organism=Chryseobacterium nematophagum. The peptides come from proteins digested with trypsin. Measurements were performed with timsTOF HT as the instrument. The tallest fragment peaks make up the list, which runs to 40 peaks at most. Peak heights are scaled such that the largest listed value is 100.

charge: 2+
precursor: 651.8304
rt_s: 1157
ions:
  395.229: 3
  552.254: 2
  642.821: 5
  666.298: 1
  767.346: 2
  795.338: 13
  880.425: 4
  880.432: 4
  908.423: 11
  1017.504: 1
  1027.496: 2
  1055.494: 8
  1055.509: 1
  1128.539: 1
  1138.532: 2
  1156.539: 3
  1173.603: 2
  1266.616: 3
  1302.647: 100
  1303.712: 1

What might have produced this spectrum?
ERHENEIFTK
Reliability: very high, 99%

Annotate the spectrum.
1302.647: prec
795.338: b6
908.423: b7
1055.494: b8
642.821: prec-H2O 2+
880.425: a7
395.229: y3
1156.539: b9
767.346: a6
1173.603: y9
1027.496: a8
1138.532: b9-H2O
552.254: b4
1128.539: a9
666.298: b5
1017.504: y8

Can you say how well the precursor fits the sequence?
Theoretical m/z = 651.8255, thus error = +7.5 ppm.

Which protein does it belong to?
DUF3276 family protein (D1631_17570, A0A3M7TJG7), residues 6 to 15.

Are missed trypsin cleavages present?
Yes, 1: after R2.